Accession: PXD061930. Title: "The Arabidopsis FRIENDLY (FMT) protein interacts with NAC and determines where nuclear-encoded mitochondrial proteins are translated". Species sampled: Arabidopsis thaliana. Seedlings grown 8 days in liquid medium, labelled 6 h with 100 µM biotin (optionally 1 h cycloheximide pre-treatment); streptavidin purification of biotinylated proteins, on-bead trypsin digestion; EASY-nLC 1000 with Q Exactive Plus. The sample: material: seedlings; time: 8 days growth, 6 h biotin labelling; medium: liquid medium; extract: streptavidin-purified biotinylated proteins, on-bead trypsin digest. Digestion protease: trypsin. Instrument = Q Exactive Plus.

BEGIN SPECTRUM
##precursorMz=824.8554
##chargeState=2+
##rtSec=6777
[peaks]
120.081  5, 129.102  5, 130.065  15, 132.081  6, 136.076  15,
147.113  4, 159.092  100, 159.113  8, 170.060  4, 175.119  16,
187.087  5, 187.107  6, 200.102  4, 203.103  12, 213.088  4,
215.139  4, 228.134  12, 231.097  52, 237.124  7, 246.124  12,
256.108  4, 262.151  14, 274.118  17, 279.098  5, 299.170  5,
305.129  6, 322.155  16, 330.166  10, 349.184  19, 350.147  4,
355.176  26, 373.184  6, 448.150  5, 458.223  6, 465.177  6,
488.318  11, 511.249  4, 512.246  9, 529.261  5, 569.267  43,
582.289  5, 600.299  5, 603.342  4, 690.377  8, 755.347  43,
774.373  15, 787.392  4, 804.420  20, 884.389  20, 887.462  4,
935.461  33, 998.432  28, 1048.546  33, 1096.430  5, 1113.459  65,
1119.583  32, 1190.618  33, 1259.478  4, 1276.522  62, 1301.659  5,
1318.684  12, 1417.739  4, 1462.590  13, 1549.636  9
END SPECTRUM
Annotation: 175.12 = y1+ +R; 262.15 = y2+ +S; 349.18 = y3+ +S; 512.25 = y4+ +Y; 569.27 = y5+ +G; 755.35 = y6+ +W; 884.39 = y7+ +E; 998.43 = y8+ +N; 1113.46 = y9+ +D; 1276.52 = y10+ +Y; 1462.59 = y11+ +W; 1549.64 = y12+ +S; 187.11 = b2+ +VS; 373.18 = b3+ +W; 1096.43 = y9-NH3+; 355.18 = b3-H2O+; 159.11 = a2+; 246.12 = int. SW-CO; 256.11 = int. SW-H2O; 274.12 = int. SW; 279.10 = int. YD; 322.16 = int. WY-CO; 350.15 = int. WY; 465.18 = int. WYD; 136.08 = immonium Y; 159.09 = immonium W
Peptide: VSWYDNEWGYSSR
ID confidence: almost certain, 99%
Not ruled out: n/a
Theoretical neutral mass: 1647.6954 Da; Error: +0.5 ppm; Matched intensity: 58%; Backbone bonds with an ion: 12 of 12; Precursor neutral mass: 1647.696 Da; Order not shown by the fragments: none